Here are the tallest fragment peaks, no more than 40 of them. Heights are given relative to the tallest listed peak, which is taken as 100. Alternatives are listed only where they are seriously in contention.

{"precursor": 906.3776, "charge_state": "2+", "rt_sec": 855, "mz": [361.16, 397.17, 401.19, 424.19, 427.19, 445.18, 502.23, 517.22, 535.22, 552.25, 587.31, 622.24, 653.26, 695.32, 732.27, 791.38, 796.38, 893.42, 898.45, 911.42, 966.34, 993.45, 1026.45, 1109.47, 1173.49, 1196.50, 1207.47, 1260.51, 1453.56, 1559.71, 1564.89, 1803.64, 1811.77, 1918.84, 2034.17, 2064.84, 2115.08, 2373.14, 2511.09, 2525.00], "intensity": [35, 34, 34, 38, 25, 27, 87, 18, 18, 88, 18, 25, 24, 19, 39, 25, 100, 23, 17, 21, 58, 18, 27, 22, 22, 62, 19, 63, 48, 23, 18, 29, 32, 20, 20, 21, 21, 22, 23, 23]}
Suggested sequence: (pyro)-QPTNQSM(ox)DDTREDIY, probability 99%
Modified residues: cyclisation to pyroglutamate on the N-terminus and oxidation on M7 | Elemental formula: C73H110N20O32S | Mass error: +5.0 ppm | Matched intensity: 39% | Backbone bonds with an ion: 6 of 14 | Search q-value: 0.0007 | Protein match: CD226 antigen (CD226, Q15762) | Taxon: Homo sapiens | Measured neutral mass: 1810.741 Da | Residues whose order the peaks leave open: Q1-N4, T10-Y15
Explained peaks:
796.38  y6
552.25  b5
502.23  internal DTRE
1260.51  y10
424.19  b4
1026.45  y8
622.24  b6-NH3
893.42  y7-H2O
1173.49  y9
911.42  y7
535.22  b5-NH3

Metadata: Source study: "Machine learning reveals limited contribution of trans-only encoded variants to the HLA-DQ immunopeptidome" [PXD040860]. The sample was obtained from Homo sapiens. No protease was used to prepare these peptides. The instrument in this experiment was TripleTOF 5600.